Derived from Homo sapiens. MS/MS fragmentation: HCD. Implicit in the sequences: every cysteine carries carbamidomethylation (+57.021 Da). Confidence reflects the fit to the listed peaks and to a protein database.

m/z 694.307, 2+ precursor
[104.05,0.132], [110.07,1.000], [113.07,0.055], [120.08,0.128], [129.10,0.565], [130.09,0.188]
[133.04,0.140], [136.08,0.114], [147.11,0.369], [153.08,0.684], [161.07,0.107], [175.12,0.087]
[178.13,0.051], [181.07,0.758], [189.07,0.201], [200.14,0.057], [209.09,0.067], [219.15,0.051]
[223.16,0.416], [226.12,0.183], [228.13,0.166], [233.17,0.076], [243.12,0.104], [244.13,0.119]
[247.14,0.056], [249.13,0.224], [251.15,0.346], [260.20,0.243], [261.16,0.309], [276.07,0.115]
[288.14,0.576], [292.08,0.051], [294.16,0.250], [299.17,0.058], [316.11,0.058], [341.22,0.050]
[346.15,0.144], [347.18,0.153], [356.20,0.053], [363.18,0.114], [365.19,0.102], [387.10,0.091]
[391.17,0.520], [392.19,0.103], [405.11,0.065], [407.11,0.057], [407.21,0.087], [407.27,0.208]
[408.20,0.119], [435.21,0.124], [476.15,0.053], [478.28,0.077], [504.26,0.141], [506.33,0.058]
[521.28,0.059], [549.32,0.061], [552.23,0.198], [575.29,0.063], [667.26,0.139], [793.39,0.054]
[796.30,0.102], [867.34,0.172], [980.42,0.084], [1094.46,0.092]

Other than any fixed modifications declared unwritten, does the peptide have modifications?
Yes. Modification(s): carbamylation on the N-terminus.

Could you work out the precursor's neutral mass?
In daltons, 1386.599, from (m/z − 1.00728) × 2.

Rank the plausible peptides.
[+43.0058]-HLNLAEDCMNK (0.99)

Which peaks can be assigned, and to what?
147.11: y1
261.16: y2
392.19: y3
552.23: y4
667.26: y5
796.30: y6
867.34: y7
980.42: y8
1094.46: y9
181.07: b1
294.16: b2
408.20: b3
521.28: b4
129.10: y1-18
130.09: y1-17
244.13: y2-17
391.17: b3-17
504.26: b4-17
575.29: b5-17
153.08: a1
200.14: int. LN-28
228.13: int. LN
276.07: int. DC
292.08: int. CM
299.17: int. NLA
316.11: int. AED
341.22: int. LNL
387.10: int. EDC-18
405.11: int. EDC
407.11: int. DCM
476.15: int. AEDC
104.05: immonium M
110.07: immonium H
133.04: immonium C(cam)

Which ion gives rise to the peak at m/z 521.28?
The ion b4 gives the peak at m/z 521.28; it corresponds to the first 4 residues (HLNL), charge 1+.

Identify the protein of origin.
Syntaxin-binding protein 3 (STXBP3, O00186), residues 347 to 357.

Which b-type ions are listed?
b1, b2, b3 and b4.